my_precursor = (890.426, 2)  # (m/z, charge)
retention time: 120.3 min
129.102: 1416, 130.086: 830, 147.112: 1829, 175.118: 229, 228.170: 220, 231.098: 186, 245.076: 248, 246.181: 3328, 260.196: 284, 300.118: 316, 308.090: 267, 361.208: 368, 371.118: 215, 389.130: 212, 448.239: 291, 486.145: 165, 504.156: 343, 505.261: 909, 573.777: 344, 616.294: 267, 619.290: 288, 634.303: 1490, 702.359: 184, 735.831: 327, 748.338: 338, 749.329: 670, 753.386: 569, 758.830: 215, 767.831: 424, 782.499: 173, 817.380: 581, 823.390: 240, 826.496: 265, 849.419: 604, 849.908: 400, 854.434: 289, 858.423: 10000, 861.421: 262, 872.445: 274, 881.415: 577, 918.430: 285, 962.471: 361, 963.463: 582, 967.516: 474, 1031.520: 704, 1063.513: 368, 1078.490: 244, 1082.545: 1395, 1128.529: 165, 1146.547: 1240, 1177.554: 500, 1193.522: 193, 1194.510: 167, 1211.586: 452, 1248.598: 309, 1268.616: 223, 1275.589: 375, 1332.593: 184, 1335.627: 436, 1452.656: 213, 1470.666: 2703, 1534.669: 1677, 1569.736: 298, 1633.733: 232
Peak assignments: 147.112 -> y(1) | 246.181 -> y(2) | 361.208 -> y(3) | 448.239 -> y(4) | 505.261 -> y(5) | 634.303 -> y(6) | 749.329 -> y(7) | 963.463 -> y(9) | 1078.490 -> y(10) | 1193.522 -> y(11) | 702.359 -> b(6) | 817.380 -> b(7) | 918.430 -> b(8) | 1031.520 -> b(9) | 1146.547 -> b(10) | 573.777 -> b(10)++ | 1275.589 -> b(11) | 1534.669 -> b(14) | 767.831 -> b(14)++ | 1633.733 -> b(15) | 129.102 -> y(1)-H2O | 130.086 -> y(1)-NH3 | 228.170 -> y(2)-H2O | 616.294 -> y(6)-H2O | 753.386 -> b(7)-CH4SO | 854.434 -> b(8)-CH4SO | 967.516 -> b(9)-CH4SO | 1082.545 -> b(10)-CH4SO | 1128.529 -> b(10)-H2O | 1211.586 -> b(11)-CH4SO | 1268.616 -> b(12)-CH4SO | 1470.666 -> b(14)-CH4SO | 758.830 -> b(14)-H2O++ | 1569.736 -> b(15)-CH4SO | 858.423 -> p-CH4SO++ | 881.415 -> p-H2O++ | 245.076 -> internal DE | 389.130 -> internal DEGS
Top hit: LGLM(ox)RDDTIDEGSDVK 0.99
Modifications: oxidation on M4 | Chemical formula: C72H122N20O30S | Intensity explained: 83% | Backbone bonds with an ion: 11 of 15 | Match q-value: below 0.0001 | Species: Danio rerio | Neutral mass: 1778.837 Da | Residues the ladder does not order: L1-R5
Probable second peptide in the scan: ESTESANTTIEDEDLK, charge 2, m/z 891.40; its peaks: 260.196 -> y(2) | 619.290 -> y(5) | 748.338 -> y(6) | 861.421 -> y(7) | 962.471 -> y(8) | 1063.513 -> y(9) | 1177.554 -> y(10) | 1248.598 -> y(11) | 1335.627 -> y(12)

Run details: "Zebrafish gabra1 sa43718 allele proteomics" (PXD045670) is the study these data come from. Sample organism: Danio rerio. Experimental condition: material: whole brain homogenate. The digest was prepared with trypsin. For these measurements the instrument was Q Exactive.